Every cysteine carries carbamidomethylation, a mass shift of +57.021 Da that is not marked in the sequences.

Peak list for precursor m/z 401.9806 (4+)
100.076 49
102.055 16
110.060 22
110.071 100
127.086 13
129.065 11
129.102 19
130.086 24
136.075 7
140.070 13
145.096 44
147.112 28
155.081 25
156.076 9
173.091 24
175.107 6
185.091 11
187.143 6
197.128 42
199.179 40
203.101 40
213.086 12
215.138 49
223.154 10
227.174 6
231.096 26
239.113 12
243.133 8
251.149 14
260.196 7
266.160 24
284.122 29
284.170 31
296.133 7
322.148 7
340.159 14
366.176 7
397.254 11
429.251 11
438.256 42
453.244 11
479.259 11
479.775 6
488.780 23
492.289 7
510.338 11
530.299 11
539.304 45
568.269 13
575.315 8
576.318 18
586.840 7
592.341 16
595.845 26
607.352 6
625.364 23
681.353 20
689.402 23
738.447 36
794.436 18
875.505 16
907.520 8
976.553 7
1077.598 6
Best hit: ATEIITTHIDILHK
How sure: 0.99
Modified residues: none; Elemental formula: C72H121N19O22; Monoisotopic mass: 1603.8934 Da; Precursor mass error: -0.0 ppm; Matched intensity: 78%; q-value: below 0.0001; Observed mass: 1603.893 Da; Order not shown by the fragments: A1-T2, E3-I4
Peak identities:
100.076 49 n/a
102.055 16 Imm-E
110.060 22 n/a
110.071 100 Imm-H
127.086 13 n/a
129.065 11 n/a
129.102 19 y(1)-H2O
130.086 24 y(1)-NH3
136.075 7 n/a
140.070 13 n/a
145.096 44 a(2)
147.112 28 y(1)
155.081 25 b(2)-H2O
156.076 9 n/a
173.091 24 b(2)
175.107 6 internal TT-CO
185.091 11 internal TT-H2O
187.143 6 internal IT-CO
197.128 42 internal IT-H2O
199.179 40 internal II-CO
203.101 40 internal TT
213.086 12 internal TE-H2O
215.138 49 internal IT
223.154 10 internal HI-CO
227.174 6 internal II
231.096 26 internal TE
239.113 12 internal TH
243.133 8 internal EI
251.149 14 internal HI
260.196 7 n/a
266.160 24 y(2)-H2O
284.122 29 b(3)-H2O
284.170 31 y(2)
296.133 7 n/a
322.148 7 internal TTH-H2O
340.159 14 internal TTH
366.176 7 internal HID
397.254 11 y(3)
429.251 11 y(7)-H2O^2
438.256 42 y(7)^2
453.244 11 internal ITTH
479.259 11 internal HIDI
479.775 6 y(8)-H2O^2
488.780 23 y(8)^2
492.289 7 n/a
510.338 11 y(4)
530.299 11 y(9)-H2O^2
539.304 45 y(9)^2
568.269 13 n/a
575.315 8 n/a
576.318 18 n/a
586.840 7 y(10)-H2O^2
592.341 16 n/a
595.845 26 y(10)^2
607.352 6 y(5)-H2O
625.364 23 y(5)
681.353 20 n/a
689.402 23 n/a
738.447 36 y(6)
794.436 18 n/a
875.505 16 y(7)
907.520 8 n/a
976.553 7 y(8)
1077.598 6 y(9)

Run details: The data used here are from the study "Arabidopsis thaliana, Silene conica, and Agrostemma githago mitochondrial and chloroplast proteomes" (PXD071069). Digested with trypsin. Fragment spectra were generated by HCD and measured on Q Exactive HF.